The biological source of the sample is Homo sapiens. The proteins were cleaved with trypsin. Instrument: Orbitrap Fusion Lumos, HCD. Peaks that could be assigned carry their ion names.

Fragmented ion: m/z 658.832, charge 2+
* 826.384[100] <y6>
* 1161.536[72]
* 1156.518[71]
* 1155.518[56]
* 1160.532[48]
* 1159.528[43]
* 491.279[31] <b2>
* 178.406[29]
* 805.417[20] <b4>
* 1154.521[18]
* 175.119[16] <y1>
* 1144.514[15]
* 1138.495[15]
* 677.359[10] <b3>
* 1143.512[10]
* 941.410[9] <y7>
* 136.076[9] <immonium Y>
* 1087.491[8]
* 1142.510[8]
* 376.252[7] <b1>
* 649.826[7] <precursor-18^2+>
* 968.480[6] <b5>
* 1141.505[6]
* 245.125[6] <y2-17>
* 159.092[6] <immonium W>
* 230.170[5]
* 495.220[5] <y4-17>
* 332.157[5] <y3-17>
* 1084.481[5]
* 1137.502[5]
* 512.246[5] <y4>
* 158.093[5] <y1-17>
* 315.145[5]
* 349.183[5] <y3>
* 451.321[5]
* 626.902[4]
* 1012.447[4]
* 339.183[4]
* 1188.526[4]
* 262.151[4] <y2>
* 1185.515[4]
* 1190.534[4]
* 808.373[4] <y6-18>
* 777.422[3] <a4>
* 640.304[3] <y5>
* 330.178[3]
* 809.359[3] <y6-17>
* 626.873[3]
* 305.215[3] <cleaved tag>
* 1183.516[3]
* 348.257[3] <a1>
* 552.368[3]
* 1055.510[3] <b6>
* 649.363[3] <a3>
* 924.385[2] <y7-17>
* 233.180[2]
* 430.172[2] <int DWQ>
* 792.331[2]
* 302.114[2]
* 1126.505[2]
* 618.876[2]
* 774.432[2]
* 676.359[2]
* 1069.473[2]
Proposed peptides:
#1 [TMTpro]-ADWQYSSR	99%
Elemental formula: C52[13C]7H86N14[15N]2O18; Bond coverage: 7 of 7; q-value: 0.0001; Source protein: Alpha/beta hydrolase domain-containing protein 17B (ABHD17B, Q5VST6); Organism: Homo sapiens; Observed mass: 1315.649 Da; Residues whose order the peaks leave open: none